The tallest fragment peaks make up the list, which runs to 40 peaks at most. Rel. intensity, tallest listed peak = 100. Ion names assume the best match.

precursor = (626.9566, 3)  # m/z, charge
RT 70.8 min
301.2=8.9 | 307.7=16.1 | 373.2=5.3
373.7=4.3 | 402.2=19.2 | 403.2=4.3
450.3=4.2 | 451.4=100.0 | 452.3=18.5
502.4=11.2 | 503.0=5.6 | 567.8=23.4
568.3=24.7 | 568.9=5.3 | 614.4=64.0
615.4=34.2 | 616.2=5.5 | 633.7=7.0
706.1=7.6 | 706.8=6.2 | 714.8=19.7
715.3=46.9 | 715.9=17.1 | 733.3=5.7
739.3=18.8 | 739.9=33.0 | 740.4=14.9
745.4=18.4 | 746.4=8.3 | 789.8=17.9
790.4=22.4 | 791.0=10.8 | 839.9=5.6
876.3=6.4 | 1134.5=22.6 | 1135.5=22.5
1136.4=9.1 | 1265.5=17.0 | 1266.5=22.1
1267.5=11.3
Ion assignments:
- 451.4: y1 +K[+304.2071]
- 614.4: y2 +Y
- 502.4: y5^2+ +EEM
- 739.3: y9^2+
- 789.8: y10^2+ +T
- 301.2: b3 +NSV
- 402.2: b4 +T
- 876.3: b8
- 1134.5: b10 +EE
- 714.8: b12^2+ +MY
- 307.7: b6^2+ or y2^2+
- 567.8: y6^2+ or b10^2+
- 745.4: b7 or y3
- 1265.5: b11 or y7
- 403.2: b4 isotope
- 452.3: y1 isotope
- 615.4: y2 isotope
Peptide: NSVTPDMMEEMYK[+304.2071] - confident, 99%
Modifications: a TMTpro tag on K13 | Precursor mass error: -2.9 ppm | Matched intensity: 58% | Bonds covered: 6 of 12 | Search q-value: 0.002 | Protein's organism: Homo sapiens | Residues the ladder does not order: N1-V3, P5-M8

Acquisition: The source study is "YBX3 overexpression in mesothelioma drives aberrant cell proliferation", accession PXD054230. The origin of the sample is Homo sapiens. Experimental condition: material: cultured cells; mixed conditions: mesothelioma patient-derived cell lines 7T, 8T, 13T and healthy primary control cells. The digestion used trypsin. Acquisition: CID on Orbitrap Fusion Lumos. Fragment m/z values are accurate only to about 0.5.